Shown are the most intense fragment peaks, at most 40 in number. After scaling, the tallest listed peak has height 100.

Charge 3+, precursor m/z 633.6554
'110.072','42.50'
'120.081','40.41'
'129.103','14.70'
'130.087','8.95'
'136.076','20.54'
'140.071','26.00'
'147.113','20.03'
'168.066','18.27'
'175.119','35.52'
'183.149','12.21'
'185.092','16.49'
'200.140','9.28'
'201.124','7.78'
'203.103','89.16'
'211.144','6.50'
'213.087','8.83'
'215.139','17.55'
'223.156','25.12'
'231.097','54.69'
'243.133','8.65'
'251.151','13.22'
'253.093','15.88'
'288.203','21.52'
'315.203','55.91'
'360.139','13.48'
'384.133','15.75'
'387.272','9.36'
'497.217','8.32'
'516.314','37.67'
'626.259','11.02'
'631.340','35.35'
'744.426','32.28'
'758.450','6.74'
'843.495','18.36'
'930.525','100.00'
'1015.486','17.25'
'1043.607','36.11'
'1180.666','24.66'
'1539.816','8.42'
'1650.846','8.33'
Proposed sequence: TEEIMDHISVLDEVLR
P(correct): 0.99
Molecular formula: C81H135N21O29S
Mass error: -0.6 ppm
Explained intensity: 71%
Cleavages seen: 12 of 15
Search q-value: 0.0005
Fragment matches:
110.072	imm(H)
175.119	y1
201.124	int IS
203.103	a2
213.087	b2-18
215.139	int EI-28
223.156	int HI-28
231.097	b2
243.133	int EI
251.151	int HI
253.093	int DH
288.203	y2
360.139	b3
384.133	int MDH
387.272	y3
497.217	int IMDH
516.314	y4
631.340	y5
744.426	y6
843.495	y7
930.525	y8
1043.607	y9
1180.666	y10
1539.816	y13
1650.846	y14-18

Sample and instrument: Species in the dataset: Spodoptera frugiperda and Trichoplusia ni. Sample details: strain: Sf21; material: cells; extract: tryptic peptides, high pH reversed-phase prefractionated; method: MaxQuant Andromeda peak list, HCD FTMS. For digestion, trypsin was used. These are deconvoluted peaks, so an ion of higher charge, the precursor included, can appear at its 1+ m/z.